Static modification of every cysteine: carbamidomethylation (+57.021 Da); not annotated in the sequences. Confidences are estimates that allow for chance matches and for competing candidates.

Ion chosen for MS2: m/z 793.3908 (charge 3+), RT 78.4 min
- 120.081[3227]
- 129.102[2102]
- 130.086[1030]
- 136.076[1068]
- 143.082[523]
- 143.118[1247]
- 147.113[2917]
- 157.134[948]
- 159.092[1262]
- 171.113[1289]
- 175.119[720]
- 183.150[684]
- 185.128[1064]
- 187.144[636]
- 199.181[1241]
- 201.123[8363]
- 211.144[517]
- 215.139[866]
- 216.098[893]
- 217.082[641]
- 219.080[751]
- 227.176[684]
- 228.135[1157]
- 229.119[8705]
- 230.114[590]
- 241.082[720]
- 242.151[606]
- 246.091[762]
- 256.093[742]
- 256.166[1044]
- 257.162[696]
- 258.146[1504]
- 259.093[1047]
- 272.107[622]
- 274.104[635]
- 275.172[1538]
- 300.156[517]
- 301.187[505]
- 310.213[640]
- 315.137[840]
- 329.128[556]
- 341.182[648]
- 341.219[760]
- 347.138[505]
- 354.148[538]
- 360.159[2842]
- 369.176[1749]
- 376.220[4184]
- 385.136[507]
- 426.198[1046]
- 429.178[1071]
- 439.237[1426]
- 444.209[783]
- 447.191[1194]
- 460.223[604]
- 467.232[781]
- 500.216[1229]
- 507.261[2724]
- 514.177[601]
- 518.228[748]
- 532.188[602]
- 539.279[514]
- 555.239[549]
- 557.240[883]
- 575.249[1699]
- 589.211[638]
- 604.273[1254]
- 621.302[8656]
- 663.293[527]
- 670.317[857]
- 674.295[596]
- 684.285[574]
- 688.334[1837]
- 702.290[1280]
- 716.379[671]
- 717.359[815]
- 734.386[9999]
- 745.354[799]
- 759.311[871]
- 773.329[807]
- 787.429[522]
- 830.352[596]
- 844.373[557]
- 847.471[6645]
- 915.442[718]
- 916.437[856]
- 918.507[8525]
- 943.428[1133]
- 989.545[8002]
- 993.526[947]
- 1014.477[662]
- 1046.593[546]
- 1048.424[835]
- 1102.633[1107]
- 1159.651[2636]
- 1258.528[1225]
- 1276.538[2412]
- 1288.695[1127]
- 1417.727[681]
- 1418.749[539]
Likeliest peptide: DLMSAGLGSEEEGLAALLNMTQK
Estimated confidence: firm
Elemental formula: C99H168N26O37S2
Theoretical neutral mass: 2377.1505 Da
Error: +0.0 ppm
Explained intensity: 78%
Precursor neutral mass: 2377.151 Da
Stretches of unproven order: D1-L2, S9-E10
Assignments:
| m/z | ion |
|---|---|
| 129.102 | y1-H2O |
| 130.086 | y1-NH3 |
| 143.082 | int(AA) |
| 143.118 | int(GL-CO) |
| 147.113 | y1 |
| 157.134 | int(LA-CO) |
| 171.113 | int(GL) |
| 185.128 | int(LA) |
| 199.181 | int(LL-CO) |
| 201.123 | a2 |
| 216.098 | int(SAG) |
| 217.082 | int(SE) |
| 219.080 | int(MS) |
| 227.176 | int(LL) |
| 228.135 | int(LN) |
| 229.119 | b2 |
| 230.114 | int(TQ) |
| 241.082 | int(EE-H2O) |
| 242.151 | int(AGL) |
| 246.091 | int(NM) |
| 256.093 | int(GSE-H2O) |
| 256.166 | int(LAA) |
| 257.162 | y2-H2O |
| 258.146 | y2-NH3 |
| 259.093 | int(EE) |
| 274.104 | int(GSE) |
| 275.172 | y2 |
| 300.156 | int(EGL) |
| 329.128 | int(NMT-H2O) |
| 341.219 | int(LLN) |
| 347.138 | int(NMT) |
| 360.159 | b3 |
| 376.220 | y3 |
| 429.178 | b4-H2O |
| 447.191 | b4 |
| 460.223 | int(LNMT) |
| 500.216 | b5-H2O |
| 507.261 | y4 |
| 518.228 | b5 |
| 557.240 | b6-H2O |
| 575.249 | b6 |
| 604.273 | y5-NH3 |
| 621.302 | y5 |
| 670.317 | b7-H2O |
| 688.334 | b7 |
| 716.379 | y6-H2O |
| 717.359 | y6-NH3 |
| 734.386 | y6 |
| 745.354 | b8 |
| 847.471 | y7 |
| 918.507 | y8 |
| 943.428 | b10-H2O |
| 989.545 | y9 |
| 1102.633 | y10 |
| 1159.651 | y11 |
| 1258.528 | b13-H2O |
| 1276.538 | b13 |
| 1288.695 | y12 |
| 1417.727 | y13 |

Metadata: Digestion was done with trypsin. For these measurements the instrument was Orbitrap Exploris 480 and fragmentation was done by HCD.